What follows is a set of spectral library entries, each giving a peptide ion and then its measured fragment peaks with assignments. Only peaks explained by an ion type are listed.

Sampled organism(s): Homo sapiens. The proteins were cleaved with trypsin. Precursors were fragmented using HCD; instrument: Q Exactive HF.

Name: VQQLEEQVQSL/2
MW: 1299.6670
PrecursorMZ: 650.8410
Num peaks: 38
101.071 576 immonium Q
102.055 130 immonium E
132.102 718 y1
198.087 208 internal QS-18
200.139 88 a2
201.124 202 y2-18
211.108 295 b2-17
214.155 79 internal QL-28
216.098 208 internal QS
219.134 999 y2
228.134 958 b2
240.098 279 internal EQ-18
241.082 125 internal EE-18
242.150 173 internal QL
243.135 169 internal LE
257.125 164 internal QQ
258.108 199 internal EQ
259.093 144 internal EE
329.182 594 y3-18
330.166 159 y3-17
339.166 342 b3-17
347.193 150 y3
353.182 189 internal QLE-18
356.193 610 b3
357.176 94 internal EQV
369.141 192 internal EEQ-18
370.209 90 internal QQL
371.193 111 internal QLE
387.152 147 internal EEQ
469.276 251 b4
500.235 125 internal QLEE
580.310 75 b5-18
598.320 183 b5
709.352 101 b6-18
727.361 221 b6
837.408 80 b7-18
838.401 88 b7-17
855.423 171 b7
How sure: 99%

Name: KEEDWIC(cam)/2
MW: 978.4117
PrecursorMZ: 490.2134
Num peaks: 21
102.056 25 immonium E
133.043 289 immonium C(cam)
159.092 130 immonium W
179.049 999 y1
230.150 23 a2
240.135 43 b2-18
241.119 11 b2-17
258.145 43 b2
292.133 53 y2
356.109 13 internal EED-18
369.176 40 b3-18
374.119 23 internal EED
387.187 69 b3
431.157 58 internal EDW
484.204 37 b4-18
502.215 58 b4
660.298 31 a5
670.283 28 b5-18
688.295 92 b5
773.383 36 a6
801.377 26 b6
How sure: 98%

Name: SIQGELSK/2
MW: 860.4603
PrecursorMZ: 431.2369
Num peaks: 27
101.071 63 immonium Q
102.055 16 immonium E
129.102 70 y1-18
130.086 32 y1-17
147.113 68 y1
169.061 13 internal GE-18
173.129 999 a2
183.113 10 b2-18
186.087 21 internal QG
187.071 16 internal GE
201.123 98 b2
216.134 45 y2-18
234.145 144 y2
297.119 32 internal QGE-18
300.155 16 internal GEL
315.130 71 internal QGE
322.174 46 y6-18^2
347.229 75 y3
428.214 12 internal IQGE
476.273 17 y4
497.235 14 b5-18
498.216 14 b5-17
515.247 17 b5
533.293 114 y5
643.341 77 y6-18
644.325 176 y6-17
661.352 131 y6
How sure: 99%

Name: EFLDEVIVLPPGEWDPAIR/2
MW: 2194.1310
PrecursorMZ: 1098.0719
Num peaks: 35
120.081 102 immonium F
155.081 91 internal PG
159.092 32 immonium W
169.097 39 internal PA
175.119 58 y1
213.160 33 internal VI
229.119 79 internal LD
245.077 96 internal DE
249.124 39 a2
277.118 57 b2
342.203 34 internal EVI
344.145 86 internal DEV
358.160 78 internal LDE
376.187 74 internal FLD
390.203 44 b3
439.266 36 y4-17
456.293 880 y4
457.231 81 internal LDEV
487.219 71 b4-18
505.230 79 b4
616.260 54 b5-18
634.273 64 b5
682.281 55 internal PPGEWD
715.328 70 b6-18
733.342 152 b6
757.400 39 y6
846.427 91 b7
943.463 38 y8
945.488 33 b8
1040.519 57 y9
1119.556 55 y10-18
1137.569 999 y10
1250.655 202 y11
1349.721 129 y12
1462.808 89 y13
How sure: 99%

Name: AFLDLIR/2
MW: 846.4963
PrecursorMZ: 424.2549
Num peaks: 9
120.081 999 immonium F
175.119 192 y1
191.118 642 a2
219.113 191 b2
342.202 54 internal LDL
401.287 363 y3
516.315 396 y4
629.398 491 y5
776.466 47 y6
How sure: 99%